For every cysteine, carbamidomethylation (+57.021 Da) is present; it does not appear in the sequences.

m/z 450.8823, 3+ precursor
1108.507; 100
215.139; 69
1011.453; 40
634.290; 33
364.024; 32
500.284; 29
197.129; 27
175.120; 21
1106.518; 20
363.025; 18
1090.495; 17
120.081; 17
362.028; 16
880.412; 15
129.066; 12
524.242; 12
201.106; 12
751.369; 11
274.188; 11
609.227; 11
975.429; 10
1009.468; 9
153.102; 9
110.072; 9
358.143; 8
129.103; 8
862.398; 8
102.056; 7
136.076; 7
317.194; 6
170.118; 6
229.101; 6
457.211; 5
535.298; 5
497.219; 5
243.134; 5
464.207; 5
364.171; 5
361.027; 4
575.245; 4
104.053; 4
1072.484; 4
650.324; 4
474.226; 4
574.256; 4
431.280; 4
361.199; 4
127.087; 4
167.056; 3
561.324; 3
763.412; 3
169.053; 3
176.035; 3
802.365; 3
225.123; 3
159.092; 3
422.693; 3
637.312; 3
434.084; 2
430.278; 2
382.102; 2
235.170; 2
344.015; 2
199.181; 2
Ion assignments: y1 +R at 175.120 | y2 +V at 274.188 | y4 +PE(+23.96) at 524.242 | y6 +VQ at 751.369 | y7 +E at 880.412 | y8 +M at 1011.453 | y9 +P at 1108.507 | b2 +EI at 243.134 | y5-H2O at 634.290 | y7-H2O at 862.398 | y9-H2O at 1090.495 | b2-H2O at 225.123 | a1 at 102.056 | a2 at 215.139 | int PM-CO at 201.106 | int PM at 229.101 | int PME at 358.143 | int PMEV at 457.211 | imm. M at 104.053
Candidate: EIPMEVQPEVR plus an aluminium ion in place of three protons (+23.958 Da), site not determined
Confidence: 0.90
Protein match: Autonomous glycyl radical cofactor (grcA, A0A7H8UED2)
Organism: Enterobacter cloacae
Measured neutral mass: 1349.625 Da

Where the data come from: Origin (species): Enterobacter cloacae. Experimental condition: strain: ATCC 23355; material: cell lysate; extract: streptavidin enrichment of click-labelled proteins. The proteins had been digested by trypsin. The instrument used was Q Exactive Plus. The software merged each recognised isotope cluster into one peak at charge 1.